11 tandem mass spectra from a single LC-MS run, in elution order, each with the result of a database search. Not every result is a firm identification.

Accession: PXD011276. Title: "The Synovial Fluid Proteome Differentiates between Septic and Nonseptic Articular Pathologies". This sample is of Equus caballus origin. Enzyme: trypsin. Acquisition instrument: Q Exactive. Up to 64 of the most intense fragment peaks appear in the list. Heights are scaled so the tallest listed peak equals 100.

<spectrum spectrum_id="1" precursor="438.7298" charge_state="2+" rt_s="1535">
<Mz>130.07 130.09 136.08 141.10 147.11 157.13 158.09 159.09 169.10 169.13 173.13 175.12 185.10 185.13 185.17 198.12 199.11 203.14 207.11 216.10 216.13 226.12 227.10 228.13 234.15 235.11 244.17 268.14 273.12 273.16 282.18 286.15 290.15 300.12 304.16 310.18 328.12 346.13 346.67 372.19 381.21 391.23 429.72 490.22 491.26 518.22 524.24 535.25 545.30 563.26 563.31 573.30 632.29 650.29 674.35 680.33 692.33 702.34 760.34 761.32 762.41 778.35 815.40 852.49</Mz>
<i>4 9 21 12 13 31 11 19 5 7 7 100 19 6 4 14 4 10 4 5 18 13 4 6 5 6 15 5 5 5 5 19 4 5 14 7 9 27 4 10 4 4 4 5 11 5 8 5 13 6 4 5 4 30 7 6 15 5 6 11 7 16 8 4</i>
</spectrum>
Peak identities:
m/z 175.12: y(1)
m/z 157.13: a(2)
m/z 692.33: y(6)
m/z 158.09: y(1)-NH3
m/z 328.12: y(2)
m/z 524.24: y(4)
m/z 674.35: a(7)
m/z 185.13: b(2)
m/z 702.34: b(7)
m/z 282.18: b(3)
m/z 518.22: internal PAPVE(al)
m/z 429.72: prec-H2O++
m/z 346.67: y(6)++
Match: ALPAPVER with an aluminium ion in place of three protons (+23.958 Da) (unlocalised)
Certainty: 90%

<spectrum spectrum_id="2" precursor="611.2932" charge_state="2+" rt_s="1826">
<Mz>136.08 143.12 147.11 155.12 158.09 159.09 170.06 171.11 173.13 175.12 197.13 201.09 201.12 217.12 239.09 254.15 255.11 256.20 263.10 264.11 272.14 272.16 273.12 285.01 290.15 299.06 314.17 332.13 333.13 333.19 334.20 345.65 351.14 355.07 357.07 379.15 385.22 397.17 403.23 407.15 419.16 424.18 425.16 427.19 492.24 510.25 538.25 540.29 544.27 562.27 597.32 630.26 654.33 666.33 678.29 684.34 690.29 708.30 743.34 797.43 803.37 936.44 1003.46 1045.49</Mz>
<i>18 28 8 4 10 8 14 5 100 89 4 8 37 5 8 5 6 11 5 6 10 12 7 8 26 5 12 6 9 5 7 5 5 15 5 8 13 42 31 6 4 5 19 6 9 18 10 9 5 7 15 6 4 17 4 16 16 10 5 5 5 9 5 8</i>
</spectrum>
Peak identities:
m/z 173.13: a(2)
m/z 175.12: y(1)
m/z 397.17: a(4)
m/z 201.12: b(2)
m/z 403.23: y(3)
m/z 290.15: y(2)
m/z 425.16: b(4)
m/z 510.25: a(5)
m/z 666.33: y(6)-H2O
m/z 684.34: y(6)
m/z 597.32: y(5)
m/z 385.22: y(3)-H2O
m/z 272.16: b(3)
m/z 158.09: y(1)-NH3
m/z 272.14: y(2)-H2O
m/z 538.25: b(5)
m/z 540.29: y(4)
m/z 273.12: y(2)-NH3
m/z 407.15: b(4)-H2O
m/z 1003.46: y(9)-H2O
m/z 797.43: y(7)
m/z 254.15: b(3)-H2O
Match: SLAELSGHLDR, carrying an aluminium ion in place of three protons (+23.958 Da) at an undetermined site
Certainty: 90%

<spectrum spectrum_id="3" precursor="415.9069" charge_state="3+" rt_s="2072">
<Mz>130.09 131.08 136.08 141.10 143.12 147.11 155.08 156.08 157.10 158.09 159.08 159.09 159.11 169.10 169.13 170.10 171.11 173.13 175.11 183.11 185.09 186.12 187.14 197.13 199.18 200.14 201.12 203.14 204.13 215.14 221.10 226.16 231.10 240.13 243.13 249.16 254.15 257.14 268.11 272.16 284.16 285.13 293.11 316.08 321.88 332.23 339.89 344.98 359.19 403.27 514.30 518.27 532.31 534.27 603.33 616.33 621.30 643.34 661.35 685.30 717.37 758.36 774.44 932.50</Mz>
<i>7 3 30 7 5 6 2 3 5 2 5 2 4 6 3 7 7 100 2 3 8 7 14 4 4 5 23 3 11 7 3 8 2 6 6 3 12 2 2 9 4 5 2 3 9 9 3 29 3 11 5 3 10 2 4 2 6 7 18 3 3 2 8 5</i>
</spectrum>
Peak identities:
m/z 173.13: a(2)
m/z 201.12: b(2)
m/z 661.35: y(5)
m/z 187.14: internal TL-CO
m/z 254.15: internal LGT-H2O
m/z 403.27: y(3)
m/z 532.31: y(4)
m/z 272.16: internal LGT
m/z 332.23: y(2)
m/z 774.44: y(6)
m/z 171.11: internal LG
m/z 215.14: internal TL
m/z 643.34: y(5)-H2O
m/z 130.09: y(1)-NH3
m/z 147.11: y(1)
m/z 243.13: internal LE
m/z 159.08: internal GT
m/z 514.30: y(4)-H2O
m/z 932.50: y(8)
m/z 143.12: internal LG-CO
m/z 197.13: internal TL-H2O
m/z 131.08: internal GT-CO
m/z 183.11: b(2)-H2O
Match: SLLGTLEEAK(cam)K
Certainty: 70%
Other possibilities: SLLGTLEEAKK(cam), probability 5%

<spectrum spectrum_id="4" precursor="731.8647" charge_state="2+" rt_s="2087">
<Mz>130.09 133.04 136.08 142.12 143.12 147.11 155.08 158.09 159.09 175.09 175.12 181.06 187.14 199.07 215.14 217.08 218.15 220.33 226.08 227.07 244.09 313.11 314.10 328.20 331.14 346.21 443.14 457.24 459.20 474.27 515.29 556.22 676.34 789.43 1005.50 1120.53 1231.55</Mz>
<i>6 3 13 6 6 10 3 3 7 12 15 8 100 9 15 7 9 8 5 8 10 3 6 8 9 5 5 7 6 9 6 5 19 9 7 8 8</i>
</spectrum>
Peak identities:
m/z 187.14: a(2)
m/z 676.34: y(5)
m/z 215.14: b(2)
m/z 147.11: y(1)
m/z 244.09: internal QD
m/z 331.14: internal W(ox)Q
m/z 474.27: y(4)
m/z 199.07: internal SE-H2O
m/z 218.15: y(2)
m/z 789.43: y(6)
m/z 1120.53: y(9)
m/z 328.20: y(3)-H2O
m/z 1231.55: y(10)-NH3
m/z 159.09: imm W
m/z 457.24: y(4)-NH3
m/z 1005.50: y(8)
m/z 217.08: internal SE
m/z 459.20: internal W(ox)QQ
m/z 130.09: y(1)-NH3
m/z 346.21: y(3)
Match: TIQDSEIW(ox)QQAK
Certainty: 90%
Explained intensity: 70%
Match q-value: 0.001

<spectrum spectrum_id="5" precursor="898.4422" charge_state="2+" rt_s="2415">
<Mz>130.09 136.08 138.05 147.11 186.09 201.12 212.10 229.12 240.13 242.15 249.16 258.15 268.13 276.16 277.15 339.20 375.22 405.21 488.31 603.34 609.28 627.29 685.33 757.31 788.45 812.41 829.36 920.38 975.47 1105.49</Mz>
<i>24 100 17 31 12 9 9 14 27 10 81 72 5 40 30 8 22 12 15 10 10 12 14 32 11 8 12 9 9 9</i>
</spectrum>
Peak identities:
m/z 136.08: imm Y
m/z 249.16: a(2)
m/z 258.15: y(2)-H2O
m/z 276.16: y(2)
m/z 147.11: y(1)
m/z 277.15: b(2)
m/z 130.09: y(1)-NH3
m/z 375.22: y(3)
m/z 488.31: y(4)
m/z 229.12: internal VE
m/z 405.21: b(3)
m/z 627.29: y(5)
m/z 242.15: internal LQ
m/z 609.28: y(5)-H2O
m/z 201.12: internal TV
m/z 975.47: y(8)
m/z 812.41: y(7)
Match: YLQTVTDYGKDLVEK with an aluminium ion in place of three protons (+23.958 Da); the site is not settled
Certainty: 90%

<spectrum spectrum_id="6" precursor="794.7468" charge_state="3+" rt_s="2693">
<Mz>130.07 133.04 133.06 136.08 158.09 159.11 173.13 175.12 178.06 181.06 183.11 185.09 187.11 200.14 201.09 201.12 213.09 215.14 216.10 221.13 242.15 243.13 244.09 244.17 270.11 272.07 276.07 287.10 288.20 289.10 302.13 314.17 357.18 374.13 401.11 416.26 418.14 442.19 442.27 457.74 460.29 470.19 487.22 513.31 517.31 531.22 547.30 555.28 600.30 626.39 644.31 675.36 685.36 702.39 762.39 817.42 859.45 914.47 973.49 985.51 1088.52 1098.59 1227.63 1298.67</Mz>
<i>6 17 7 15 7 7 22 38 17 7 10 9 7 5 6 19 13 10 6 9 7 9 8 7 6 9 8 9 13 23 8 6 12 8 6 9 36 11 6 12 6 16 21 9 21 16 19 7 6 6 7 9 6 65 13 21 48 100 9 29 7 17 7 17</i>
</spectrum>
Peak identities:
m/z 914.47: y(9)
m/z 702.39: y(7)
m/z 175.12: y(1)
m/z 985.51: y(10)
m/z 173.13: a(2)
m/z 487.22: b(5)
m/z 817.42: y(8)
m/z 517.31: y(5)
m/z 201.12: b(2)
m/z 1298.67: y(13)
m/z 1098.59: y(11)
m/z 470.19: b(5)-NH3
m/z 213.09: internal PD
m/z 288.20: y(2)
m/z 457.74: y(9)++
m/z 357.18: internal IQD
m/z 183.11: b(2)-H2O
m/z 215.14: internal TL
m/z 243.13: internal EL
m/z 287.10: internal N(deam)GN
m/z 185.09: internal PD-CO
m/z 244.09: internal QD
m/z 374.13: internal SN(deam)GN
m/z 1227.63: y(12)
m/z 242.15: internal IQ
m/z 158.09: y(1)-NH3
m/z 442.27: internal LKAE
m/z 314.17: internal AEL
m/z 201.09: internal AE
m/z 600.30: b(6)
m/z 216.10: internal QD-CO
m/z 270.11: internal PDG
m/z 460.29: y(4)
m/z 200.14: internal KA
Match: ISN(deam)GNIQDLKAELAPDGQGATLR
Certainty: 85%
Other possibilities: ISNGN(deam)IQDLKAELAPDGQGATLR, probability 10%
Explained intensity: 61%
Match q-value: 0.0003

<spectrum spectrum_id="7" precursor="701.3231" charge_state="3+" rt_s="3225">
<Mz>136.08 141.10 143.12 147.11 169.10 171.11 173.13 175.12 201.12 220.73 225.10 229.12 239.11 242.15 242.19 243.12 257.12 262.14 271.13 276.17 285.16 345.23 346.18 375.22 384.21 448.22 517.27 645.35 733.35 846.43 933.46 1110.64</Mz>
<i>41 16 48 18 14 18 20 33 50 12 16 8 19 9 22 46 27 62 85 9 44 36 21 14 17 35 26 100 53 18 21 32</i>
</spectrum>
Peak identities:
m/z 733.35: y(7)
m/z 143.12: a(1)
m/z 285.16: b(2)
m/z 136.08: imm Y
m/z 345.23: y(3)
m/z 448.22: b(3)
m/z 175.12: y(1)
m/z 517.27: y(5)
m/z 933.46: y(9)
m/z 171.11: b(1)
m/z 846.43: y(8)
Match: (cam)-LNYIC(cam)EDGFSLSEGDGIR
Certainty: 90%
Explained intensity: 38%
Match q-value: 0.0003

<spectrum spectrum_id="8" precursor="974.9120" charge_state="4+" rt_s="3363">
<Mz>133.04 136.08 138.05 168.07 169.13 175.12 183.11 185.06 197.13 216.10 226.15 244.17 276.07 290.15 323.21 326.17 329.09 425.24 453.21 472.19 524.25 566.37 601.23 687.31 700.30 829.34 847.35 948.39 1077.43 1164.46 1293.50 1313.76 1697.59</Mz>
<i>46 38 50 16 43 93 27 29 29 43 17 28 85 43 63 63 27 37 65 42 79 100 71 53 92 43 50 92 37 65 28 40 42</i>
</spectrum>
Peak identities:
m/z 175.12: y(1)
m/z 700.30: b(6)
m/z 948.39: y(7)
m/z 276.07: b(2)
m/z 524.25: y(4)
m/z 601.23: b(5)
m/z 453.21: y(3)
m/z 1164.46: y(9)
m/z 326.17: internal PVE
m/z 687.31: y(5)
m/z 847.35: y(6)
m/z 133.04: a(1)
m/z 290.15: y(2)
m/z 829.34: b(7)
m/z 169.13: internal PV-CO
m/z 216.10: internal SQ
m/z 472.19: b(4)
m/z 1697.59: y(13)
m/z 136.08: imm Y
m/z 425.24: internal PVEV
m/z 1077.43: y(8)
m/z 197.13: internal PV
m/z 1293.50: y(10)
Match: C(cam)DPVEVELDNQVVTASQSNIC(cam)DEESETC(cam)YAYDR via the M+1 peak
Certainty: 90%
Explained intensity: 76%
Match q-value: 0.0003

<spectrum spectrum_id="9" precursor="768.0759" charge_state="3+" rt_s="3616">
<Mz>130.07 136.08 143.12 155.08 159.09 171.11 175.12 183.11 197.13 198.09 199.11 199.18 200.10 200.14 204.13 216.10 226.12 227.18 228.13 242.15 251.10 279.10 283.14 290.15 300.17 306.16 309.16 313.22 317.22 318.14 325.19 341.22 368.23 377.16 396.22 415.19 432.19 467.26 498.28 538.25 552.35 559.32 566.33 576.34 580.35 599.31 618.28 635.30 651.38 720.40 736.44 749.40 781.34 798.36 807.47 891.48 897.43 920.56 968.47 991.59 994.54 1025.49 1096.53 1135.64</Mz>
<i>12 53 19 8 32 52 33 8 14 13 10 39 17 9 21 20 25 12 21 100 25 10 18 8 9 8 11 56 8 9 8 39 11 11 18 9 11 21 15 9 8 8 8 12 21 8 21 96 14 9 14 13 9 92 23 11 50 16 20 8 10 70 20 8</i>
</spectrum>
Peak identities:
m/z 242.15: b(3)
m/z 635.30: y(5)
m/z 798.36: y(6)
m/z 1025.49: y(9)
m/z 313.22: a(4)
m/z 136.08: imm Y
m/z 171.11: b(2)
m/z 897.43: y(7)
m/z 341.22: b(4)
m/z 175.12: y(1)
m/z 226.12: internal PQ
m/z 807.47: b(9)
m/z 580.35: internal PQGLAL
m/z 618.28: y(5)-NH3
m/z 467.26: internal PQGLA
m/z 228.13: internal GAV
m/z 216.10: internal ASG
m/z 1096.53: y(10)
m/z 968.47: y(8)
m/z 143.12: a(2)
m/z 283.14: internal PQG
m/z 396.22: internal AVPQ
m/z 200.10: internal GAA
m/z 920.56: b(10)
m/z 736.44: b(8)
m/z 197.13: internal VP
m/z 198.09: internal ASG-H2O
m/z 199.11: internal PT
m/z 781.34: y(6)-NH3
m/z 538.25: y(4)
m/z 991.59: b(11)
m/z 1135.64: b(13)
m/z 325.19: internal VPQ
m/z 566.33: b(6)
m/z 306.16: y(2)
Match: LGAVPQGLALASGAAGAVYPTMMR
Certainty: 99%
Explained intensity: 73%
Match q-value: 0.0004

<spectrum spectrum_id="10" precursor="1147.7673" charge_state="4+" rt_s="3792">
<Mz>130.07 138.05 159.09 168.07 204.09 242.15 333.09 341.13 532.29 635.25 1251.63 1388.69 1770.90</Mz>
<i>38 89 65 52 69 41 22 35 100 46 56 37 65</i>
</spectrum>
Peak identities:
m/z 532.29: y(4)
m/z 159.09: imm W
m/z 1770.90: y(16)
m/z 1251.63: y(11)
m/z 635.25: internal PTC(cam)FE
m/z 242.15: b(2)
m/z 1388.69: y(12)
m/z 333.09: internal C(cam)GD
Match: IQC(cam)VDGEWTTLPTC(cam)FEEESTC(cam)GDVPGLDHGYVELSAPPYR via the M+3 peak
Certainty: 60%

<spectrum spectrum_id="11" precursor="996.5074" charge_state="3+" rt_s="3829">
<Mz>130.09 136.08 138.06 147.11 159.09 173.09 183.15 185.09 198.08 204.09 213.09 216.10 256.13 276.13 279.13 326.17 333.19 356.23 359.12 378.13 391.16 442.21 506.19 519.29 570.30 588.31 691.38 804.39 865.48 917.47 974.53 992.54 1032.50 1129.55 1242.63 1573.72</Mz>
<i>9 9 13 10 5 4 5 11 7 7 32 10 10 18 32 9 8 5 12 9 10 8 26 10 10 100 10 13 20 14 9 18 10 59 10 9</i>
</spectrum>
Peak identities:
m/z 588.31: y(5)
m/z 1129.55: y(10)
m/z 213.09: internal PD
m/z 506.19: internal FQDD
m/z 276.13: internal FQ
m/z 917.47: y(8)
m/z 804.39: y(7)
m/z 359.12: internal QDD
m/z 185.09: internal PD-CO
m/z 570.30: y(5)-H2O
m/z 391.16: internal FQD
m/z 147.11: y(1)
m/z 256.13: internal PGT
m/z 1242.63: y(11)
m/z 1032.50: y(9)
m/z 326.17: internal IPD
m/z 136.08: imm Y
m/z 378.13: internal DDF
m/z 130.09: y(1)-NH3
m/z 333.19: y(2)
m/z 442.21: internal PGTW
m/z 159.09: imm W
m/z 173.09: internal TA
Match: KEVYTATSIFQDDFVIPDISEPGTWK via the M+1 peak
Certainty: 90%
Explained intensity: 72%
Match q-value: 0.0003